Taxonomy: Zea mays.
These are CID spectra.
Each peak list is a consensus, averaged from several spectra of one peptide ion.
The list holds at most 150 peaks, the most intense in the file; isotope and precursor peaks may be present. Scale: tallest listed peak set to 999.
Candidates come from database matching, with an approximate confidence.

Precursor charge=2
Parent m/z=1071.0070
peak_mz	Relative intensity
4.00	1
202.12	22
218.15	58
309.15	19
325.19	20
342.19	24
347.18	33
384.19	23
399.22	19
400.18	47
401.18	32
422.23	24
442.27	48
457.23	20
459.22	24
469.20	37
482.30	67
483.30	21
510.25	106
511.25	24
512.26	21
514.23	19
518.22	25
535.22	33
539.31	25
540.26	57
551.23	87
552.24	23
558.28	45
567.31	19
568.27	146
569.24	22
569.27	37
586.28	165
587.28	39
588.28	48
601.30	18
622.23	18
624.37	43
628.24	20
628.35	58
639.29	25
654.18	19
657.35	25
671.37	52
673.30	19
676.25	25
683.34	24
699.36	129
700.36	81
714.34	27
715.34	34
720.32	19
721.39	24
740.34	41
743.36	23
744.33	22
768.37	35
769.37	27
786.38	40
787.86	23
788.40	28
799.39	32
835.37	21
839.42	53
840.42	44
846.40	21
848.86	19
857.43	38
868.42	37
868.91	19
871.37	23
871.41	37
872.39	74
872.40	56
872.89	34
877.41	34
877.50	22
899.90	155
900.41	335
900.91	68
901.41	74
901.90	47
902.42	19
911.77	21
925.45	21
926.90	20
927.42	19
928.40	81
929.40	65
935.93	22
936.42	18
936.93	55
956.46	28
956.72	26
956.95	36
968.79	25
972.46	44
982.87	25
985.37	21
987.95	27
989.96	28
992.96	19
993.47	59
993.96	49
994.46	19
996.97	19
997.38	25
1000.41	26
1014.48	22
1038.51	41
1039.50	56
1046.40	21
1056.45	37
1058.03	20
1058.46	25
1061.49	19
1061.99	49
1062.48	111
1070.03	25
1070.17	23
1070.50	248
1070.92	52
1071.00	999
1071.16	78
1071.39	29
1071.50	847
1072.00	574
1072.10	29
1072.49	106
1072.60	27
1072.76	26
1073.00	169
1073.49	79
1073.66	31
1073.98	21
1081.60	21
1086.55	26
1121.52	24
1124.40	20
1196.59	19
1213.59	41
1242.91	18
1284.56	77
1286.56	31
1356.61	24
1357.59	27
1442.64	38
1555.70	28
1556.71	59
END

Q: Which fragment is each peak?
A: y2 +AK (218.15), y4 +YE (510.25), y5 +E (639.29), y6 +T (740.34), y7 +M (871.37), y8 +G (928.40), y9 +Q (1056.45), y11 +DL (1284.56), y13 +SA (1442.64), y14 +I (1555.70), y16^2 +SV (871.41), y17^2 +E (935.93), b4 (400.18), b6 +SV (586.28), b7 +I (699.36), b8 +S (786.38), b9 +A (857.43), b10 +D (972.46), b12 +LQ (1213.59), y17-17^2 (927.42), b5-18 (469.20), b6-18 (568.27), b6-17 (569.24), b8-18 (768.37), b9-18 (839.42), b12-17 (1196.59), a6 (558.28), a7 (671.37), prec-18^2 (1061.99), prec-17^2 (1062.48), prec^2 (1071.00), y4+i (511.25), b6-18+i (569.27), b6+i (587.28), b7+i (700.36), b8-18+i (769.37), b9-18+i (840.42), y8+i (929.40), prec^2+i (1071.50), prec^2+2i (1072.00), prec^2+3i (1072.49)

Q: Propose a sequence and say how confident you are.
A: NGVESVISADLQGMTEYEAK
Probability correct: 99%

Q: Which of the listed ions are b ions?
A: b4, b6, b7, b8, b9, b10 and b12.

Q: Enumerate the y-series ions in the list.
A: y2, y4, y5, y6, y7, y8, y9, y11, y13, y14, y16 and y17.